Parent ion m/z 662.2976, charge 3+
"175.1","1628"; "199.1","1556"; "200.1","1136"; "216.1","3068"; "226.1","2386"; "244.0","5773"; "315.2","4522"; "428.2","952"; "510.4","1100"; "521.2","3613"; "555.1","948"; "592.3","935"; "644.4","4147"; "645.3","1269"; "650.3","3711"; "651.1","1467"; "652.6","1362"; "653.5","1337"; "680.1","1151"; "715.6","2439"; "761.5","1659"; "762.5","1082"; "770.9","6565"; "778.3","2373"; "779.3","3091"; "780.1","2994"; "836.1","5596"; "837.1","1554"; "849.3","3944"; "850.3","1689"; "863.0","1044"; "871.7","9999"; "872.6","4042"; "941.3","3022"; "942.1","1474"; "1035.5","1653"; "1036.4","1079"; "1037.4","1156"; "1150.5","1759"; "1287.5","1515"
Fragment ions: y1 = 175.1, y4 = 521.2, y5 = 650.3, y6 = 778.3, y7 = 849.3, y9 = 1035.5, y10 = 1150.5, y11 = 1287.5, y11++ = 644.4, y12++ = 680.1, y13++ = 715.6, y14++ = 779.3, y15++ = 836.1, y16++ = 871.7, b2 = 244.0, b3 = 315.2, b4 = 428.2, b10 = 1037.4, b15++ = 761.5, b2-H2O = 226.1, b10-H2O++ = 510.4, a2 = 216.1, y5 isotope = 651.1, y7 isotope = 850.3, y9 isotope = 1036.4
Leading candidate: NEAIQAAHDSVAQEGQC[Carboxymethyl]R, very strong
Mods: carboxymethylation on C17
Formula: C78H125N27O32S
Calculated mass: 1983.8705 Da
Precursor mass error: +0.3 ppm
Explained intensity: 70%
Cleavages seen: 15 of 17
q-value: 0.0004
Observed mass: 1983.871 Da

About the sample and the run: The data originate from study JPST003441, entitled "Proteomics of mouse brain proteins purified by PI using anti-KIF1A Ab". Source organism: Mus musculus. Sample details: material: brain; treatment: pull-down with anti-KIF1A antibody. Digestion was done with trypsin. For these measurements the instrument was Orbitrap Fusion Lumos and fragmentation was done by HCD. Fragments were measured at unit resolution, so match them within 0.5 m/z.